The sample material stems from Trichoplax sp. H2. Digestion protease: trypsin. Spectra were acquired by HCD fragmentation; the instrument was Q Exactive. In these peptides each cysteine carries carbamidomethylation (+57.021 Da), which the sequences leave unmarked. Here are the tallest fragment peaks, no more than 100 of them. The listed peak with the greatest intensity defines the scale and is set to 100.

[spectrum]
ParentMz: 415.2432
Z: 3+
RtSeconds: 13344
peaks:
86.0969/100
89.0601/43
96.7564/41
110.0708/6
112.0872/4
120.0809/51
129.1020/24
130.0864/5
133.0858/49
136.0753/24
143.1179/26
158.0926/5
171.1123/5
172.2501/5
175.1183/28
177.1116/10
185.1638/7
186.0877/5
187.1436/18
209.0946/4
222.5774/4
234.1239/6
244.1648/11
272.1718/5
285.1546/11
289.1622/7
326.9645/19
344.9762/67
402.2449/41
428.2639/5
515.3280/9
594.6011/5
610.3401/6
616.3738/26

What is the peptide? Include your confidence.
* VANFPVTILNR, 0.99

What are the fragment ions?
[(86.0969, "Imm-L/I"), (112.0872, "Imm-R-NH3"), (120.0809, "Imm-F"), (143.1179, "a2+"), (158.0926, "y1-NH3+"), (171.1123, "b2+"), (175.1183, "y1+"), (186.0877, "internal AN"), (285.1546, "b3+"), (289.1622, "y2+"), (402.2449, "y3+"), (515.3280, "y4+"), (616.3738, "y5+")]

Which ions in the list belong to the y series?
y1, y2, y3, y4 and y5.

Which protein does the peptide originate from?
VPS10 domain-containing protein (TRIADDRAFT_58583, B3S339, Trichoplax adhaerens), residues 345 to 355.

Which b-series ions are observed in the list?
b2 and b3.